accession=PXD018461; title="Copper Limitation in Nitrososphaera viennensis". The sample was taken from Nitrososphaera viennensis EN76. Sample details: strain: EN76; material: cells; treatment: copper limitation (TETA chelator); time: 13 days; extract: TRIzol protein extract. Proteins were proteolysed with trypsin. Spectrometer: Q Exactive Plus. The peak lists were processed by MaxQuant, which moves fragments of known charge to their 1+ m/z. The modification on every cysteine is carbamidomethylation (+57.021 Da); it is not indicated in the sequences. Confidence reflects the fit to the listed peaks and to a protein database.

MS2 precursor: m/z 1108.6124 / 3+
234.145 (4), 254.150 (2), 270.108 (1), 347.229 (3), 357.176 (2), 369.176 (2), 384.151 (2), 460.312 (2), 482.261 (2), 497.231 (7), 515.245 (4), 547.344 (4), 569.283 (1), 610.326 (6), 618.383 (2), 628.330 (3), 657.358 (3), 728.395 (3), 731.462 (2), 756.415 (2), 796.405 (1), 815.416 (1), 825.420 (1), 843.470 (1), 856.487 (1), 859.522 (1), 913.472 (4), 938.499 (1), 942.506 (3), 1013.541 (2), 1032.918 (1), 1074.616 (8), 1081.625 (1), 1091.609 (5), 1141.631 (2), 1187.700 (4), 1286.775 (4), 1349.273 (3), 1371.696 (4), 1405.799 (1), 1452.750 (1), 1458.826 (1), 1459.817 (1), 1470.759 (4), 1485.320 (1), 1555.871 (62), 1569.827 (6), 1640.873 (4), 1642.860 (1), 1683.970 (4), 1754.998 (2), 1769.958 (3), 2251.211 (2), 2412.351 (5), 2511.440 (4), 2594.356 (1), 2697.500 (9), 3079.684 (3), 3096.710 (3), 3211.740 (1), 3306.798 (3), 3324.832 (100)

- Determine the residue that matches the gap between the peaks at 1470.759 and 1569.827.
  That is a gap of 99.068, so it matches valine (V) (residue mass 99.068).

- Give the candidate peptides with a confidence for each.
  IDQGTIWVNKDTVVAKPGDVISQQLASLLSK (confidence 0.99)

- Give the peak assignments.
  1555.871 = y15 | 1074.616 = y10 | 497.231 = b5-H2O | 1569.827 = b14 | 610.326 = b6-H2O | 1371.696 = b12 | 1187.700 = y11 | 1683.970 = y16 | 1286.775 = y12 | 234.145 = y2 | 547.344 = y5 | 913.472 = b8 | 1470.759 = b13 | 1640.873 = b15 | 515.245 = b5 | 347.229 = y3 | 628.330 = b6 | 369.176 = internal-PGDV | 482.261 = internal-PGDVI | 618.383 = y6 | 1754.998 = y17 | 731.462 = y7 | 357.176 = b3 | 460.312 = y4 | 796.405 = b7-H2O | 1459.817 = y14 M+1 | 270.108 = internal-PGD | 1458.826 = y14 | 1452.750 = b13-H2O | 859.522 = y8